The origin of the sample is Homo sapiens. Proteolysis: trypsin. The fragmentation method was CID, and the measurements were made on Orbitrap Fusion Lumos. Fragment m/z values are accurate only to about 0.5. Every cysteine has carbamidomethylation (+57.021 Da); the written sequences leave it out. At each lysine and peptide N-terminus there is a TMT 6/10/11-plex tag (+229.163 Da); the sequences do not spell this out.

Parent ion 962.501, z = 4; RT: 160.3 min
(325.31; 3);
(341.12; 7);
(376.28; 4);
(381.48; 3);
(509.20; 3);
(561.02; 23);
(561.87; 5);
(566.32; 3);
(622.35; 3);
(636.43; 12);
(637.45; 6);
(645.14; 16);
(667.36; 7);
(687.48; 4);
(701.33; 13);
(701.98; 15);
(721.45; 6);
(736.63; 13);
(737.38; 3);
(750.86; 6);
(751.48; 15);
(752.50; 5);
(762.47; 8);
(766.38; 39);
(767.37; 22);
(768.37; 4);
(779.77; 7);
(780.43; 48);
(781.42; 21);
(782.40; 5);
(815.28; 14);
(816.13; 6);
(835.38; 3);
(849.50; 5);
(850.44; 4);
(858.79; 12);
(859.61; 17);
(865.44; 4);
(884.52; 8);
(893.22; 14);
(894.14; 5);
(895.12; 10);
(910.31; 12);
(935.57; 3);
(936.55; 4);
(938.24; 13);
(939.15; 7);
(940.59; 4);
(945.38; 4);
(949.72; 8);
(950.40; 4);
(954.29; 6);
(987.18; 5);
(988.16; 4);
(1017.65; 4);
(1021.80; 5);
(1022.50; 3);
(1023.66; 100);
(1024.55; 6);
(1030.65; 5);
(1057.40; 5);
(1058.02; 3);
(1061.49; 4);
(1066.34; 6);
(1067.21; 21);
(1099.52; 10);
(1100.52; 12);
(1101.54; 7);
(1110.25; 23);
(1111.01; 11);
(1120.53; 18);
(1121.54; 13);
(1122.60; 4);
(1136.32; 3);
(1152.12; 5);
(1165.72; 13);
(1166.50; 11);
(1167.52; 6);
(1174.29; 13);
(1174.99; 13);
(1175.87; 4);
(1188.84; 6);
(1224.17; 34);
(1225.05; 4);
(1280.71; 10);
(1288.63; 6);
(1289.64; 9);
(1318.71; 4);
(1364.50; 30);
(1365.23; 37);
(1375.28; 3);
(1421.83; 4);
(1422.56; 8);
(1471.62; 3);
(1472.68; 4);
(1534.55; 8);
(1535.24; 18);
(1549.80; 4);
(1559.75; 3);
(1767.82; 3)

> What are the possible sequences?
1. AQHTLPQDPAIVQSSLGSASASPFQPHVPYSPFR (0.99)

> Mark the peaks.
y6 (766.38), y7 (865.44), y9 (1099.52), y12 (1471.62), y12^2 (736.63), y17^2 (938.24), y21^2 (1110.25), y22^2 (1174.29), y26^2 (1364.50), y27^2 (1421.83), b3 (566.32), b4 (667.36), b5 (780.43), b8 (1120.53), b8^2 (561.02), b10 (1288.63), b11^2 (701.33), b12^2 (750.86), b17^2 (987.18), b18^2 (1030.65), b22^2 (1188.84), b5-H2O (762.47), b20-H2O^2 (1100.52), b13^2 or y14^2 (815.28), b14^2 or y15^2 (858.79), y6+i (767.37), b5+i (781.42), b8+i (1121.54)